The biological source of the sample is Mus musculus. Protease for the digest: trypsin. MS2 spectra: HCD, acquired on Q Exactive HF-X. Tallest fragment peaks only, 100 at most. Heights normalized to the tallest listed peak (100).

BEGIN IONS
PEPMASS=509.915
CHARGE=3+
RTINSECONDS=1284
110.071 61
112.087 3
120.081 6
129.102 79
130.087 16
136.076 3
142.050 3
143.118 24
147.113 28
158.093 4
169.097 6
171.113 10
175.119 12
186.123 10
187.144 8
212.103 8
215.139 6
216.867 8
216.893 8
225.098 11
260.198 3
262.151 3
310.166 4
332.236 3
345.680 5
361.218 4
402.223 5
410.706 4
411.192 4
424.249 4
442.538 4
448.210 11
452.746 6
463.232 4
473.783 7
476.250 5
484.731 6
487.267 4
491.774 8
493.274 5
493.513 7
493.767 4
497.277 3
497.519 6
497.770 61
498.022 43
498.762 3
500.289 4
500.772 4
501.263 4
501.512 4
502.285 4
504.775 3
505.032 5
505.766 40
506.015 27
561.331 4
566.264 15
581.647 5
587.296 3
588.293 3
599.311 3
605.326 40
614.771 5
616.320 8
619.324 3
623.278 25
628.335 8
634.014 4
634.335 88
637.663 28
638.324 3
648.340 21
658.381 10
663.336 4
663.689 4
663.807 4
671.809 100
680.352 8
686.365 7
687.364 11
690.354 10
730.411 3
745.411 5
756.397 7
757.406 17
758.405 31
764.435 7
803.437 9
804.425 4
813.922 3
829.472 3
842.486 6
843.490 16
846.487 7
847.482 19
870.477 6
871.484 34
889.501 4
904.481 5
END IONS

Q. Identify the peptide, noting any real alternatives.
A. GKPNYFSDRGSGSR
Confidence: near certain, 99%

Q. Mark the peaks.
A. [(671.809, "y12^2+"), (623.278, "y11^2+"), (566.264, "y10^2+"), (175.119, "y1"), (448.210, "y12^3+"), (186.123, "b2"), (484.731, "y9^2+"), (120.081, "immonium F"), (169.097, "b2-NH3"), (614.771, "y11-NH3^2+"), (310.166, "y6^2+"), (463.232, "y5"), (158.093, "y1-NH3"), (411.192, "y8^2+"), (112.087, "immonium R-NH3"), (262.151, "y2"), (136.076, "immonium Y"), (619.324, "y6")]